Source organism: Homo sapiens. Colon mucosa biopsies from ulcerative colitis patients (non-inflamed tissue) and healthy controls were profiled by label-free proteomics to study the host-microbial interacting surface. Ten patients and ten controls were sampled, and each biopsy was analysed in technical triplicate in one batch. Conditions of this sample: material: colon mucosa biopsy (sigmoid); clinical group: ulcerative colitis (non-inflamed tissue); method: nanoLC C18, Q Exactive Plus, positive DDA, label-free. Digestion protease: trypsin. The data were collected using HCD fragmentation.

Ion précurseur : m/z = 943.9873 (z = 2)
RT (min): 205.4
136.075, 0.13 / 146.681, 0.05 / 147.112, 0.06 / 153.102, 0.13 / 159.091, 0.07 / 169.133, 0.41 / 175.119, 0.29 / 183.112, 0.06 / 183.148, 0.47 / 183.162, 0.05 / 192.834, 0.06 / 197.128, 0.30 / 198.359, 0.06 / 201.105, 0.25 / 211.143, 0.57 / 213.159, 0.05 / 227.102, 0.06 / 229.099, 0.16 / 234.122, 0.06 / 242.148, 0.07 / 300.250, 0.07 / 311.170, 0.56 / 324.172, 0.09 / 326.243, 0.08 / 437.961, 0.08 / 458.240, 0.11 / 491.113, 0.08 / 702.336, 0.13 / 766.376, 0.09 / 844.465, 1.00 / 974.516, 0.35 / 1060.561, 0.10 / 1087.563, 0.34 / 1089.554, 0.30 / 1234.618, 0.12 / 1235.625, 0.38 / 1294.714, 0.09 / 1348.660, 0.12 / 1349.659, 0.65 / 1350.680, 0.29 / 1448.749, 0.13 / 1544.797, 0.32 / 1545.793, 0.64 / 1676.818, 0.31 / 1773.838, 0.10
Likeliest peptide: IPMPVNFNEPLSMLQR picked at isotope +1 [possible, 60%] / IPMPVN[Deamidated]FNEPLSMLQR [unlikely, 30%]
Precursor neutral mass: 1885.960 Da (M+1 peak)
Labelled peaks (best match): 844.47: y7, 1349.66: y11 13C, 211.14: b2, 311.17: int. PVN, 183.15: a2, 1235.63: y10 13C, 175.12: y1, 1348.66: y11, 1234.62: y10, 458.24: int. PVNF, 324.17: b3-H2O